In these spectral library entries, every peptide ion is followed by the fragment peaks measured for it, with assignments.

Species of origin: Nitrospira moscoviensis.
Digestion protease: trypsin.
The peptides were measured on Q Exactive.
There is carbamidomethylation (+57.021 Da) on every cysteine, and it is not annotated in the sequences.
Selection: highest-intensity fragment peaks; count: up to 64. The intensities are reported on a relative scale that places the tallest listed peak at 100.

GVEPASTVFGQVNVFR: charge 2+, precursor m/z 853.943
120.08:15 "imm. F"
129.06:5
129.09:5
129.10:67 "a(2)"
130.09:5
136.07:7
141.10:28 "int(PA-CO)"
147.11:8
157.10:35 "b(2)"
159.09:6
169.10:30 "int(PA)"
175.12:30 "y(1)"
183.11:5 "int(TV-H2O)"
185.16:16
197.13:6
201.12:5 "int(TV)"
209.09:5 "int(EP-H2O)"
212.10:4
213.16:10
227.10:11 "int(EP)"
233.13:5
238.12:10 "int(PAS-H2O)"
252.13:11
256.13:23 "int(PAS)"
270.14:7
280.13:5
286.14:6 "b(3)"
313.19:5 "int(VNV)"
321.15:12
322.19:11 "y(2)"
326.17:5 "int(VEP)"
339.16:31
357.18:13 "int(PAST)"
361.18:8 "int(NVF)"
384.17:5
412.16:7
420.22:7
421.25:6 "y(3)"
428.25:8
432.19:7
438.23:12
450.20:5
456.24:5 "int(PASTV)"
521.27:4
533.23:12
535.30:16 "y(4)"
546.26:6
549.27:6
603.31:6 "int(PASTVF)"
634.37:14 "y(5)"
702.37:5 "y(13)-H2O++"
762.43:6 "y(6)"
802.42:5 "y(7)-NH3"
819.44:70 "y(7)"
949.48:5 "y(8)-NH3"
966.51:100 "y(8)"
1048.56:6 "y(9)-NH3"
1065.58:28 "y(9)"
1166.63:30 "y(10)"
1217.63:7
1253.66:36 "y(11)"
1255.65:5
1324.70:16 "y(12)"
1421.75:27 "y(13)"
Probability: 99%